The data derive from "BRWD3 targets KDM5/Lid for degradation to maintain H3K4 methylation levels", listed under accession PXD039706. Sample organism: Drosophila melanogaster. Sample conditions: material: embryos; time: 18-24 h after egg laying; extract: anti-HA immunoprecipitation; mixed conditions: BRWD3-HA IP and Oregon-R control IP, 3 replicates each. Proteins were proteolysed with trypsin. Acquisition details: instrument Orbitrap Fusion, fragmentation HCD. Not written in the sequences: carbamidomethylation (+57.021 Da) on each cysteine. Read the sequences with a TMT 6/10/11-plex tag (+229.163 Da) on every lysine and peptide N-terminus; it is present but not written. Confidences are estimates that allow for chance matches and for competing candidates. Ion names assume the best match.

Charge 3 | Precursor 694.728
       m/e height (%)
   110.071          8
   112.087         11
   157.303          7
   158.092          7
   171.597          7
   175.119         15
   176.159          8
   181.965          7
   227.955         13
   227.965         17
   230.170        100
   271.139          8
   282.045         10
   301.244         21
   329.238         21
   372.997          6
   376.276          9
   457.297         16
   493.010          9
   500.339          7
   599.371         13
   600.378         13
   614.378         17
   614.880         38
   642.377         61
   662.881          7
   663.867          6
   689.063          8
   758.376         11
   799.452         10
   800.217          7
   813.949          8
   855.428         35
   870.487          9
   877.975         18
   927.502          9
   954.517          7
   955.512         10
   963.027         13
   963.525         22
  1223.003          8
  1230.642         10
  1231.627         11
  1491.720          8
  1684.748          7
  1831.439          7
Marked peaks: y1 +R (175.119) | y7 (758.376) | y8 +P (855.428) | b1 +V (329.238) | b2 +Q (457.297) | b4 +AA (599.371) | b6 +AE (799.452) | b7 +A (870.487) | b8++ +K (614.378) | y1-NH3 (158.092) | a1 (301.244) | a3 (500.339) | internal QAA (271.139) | imm R-NH3 (112.087) | whole tag (230.170)
Possible identities: {"VQAAAEAKPPAEANTR": "firm, 99%"}
PTMs: only the fixed ones
Calculated monoisotopic mass: 2081.1635 Da
Explained intensity: 44%
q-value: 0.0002
Observed mass: 2081.162 Da
Order taken from the database: A5-E6, P10-T15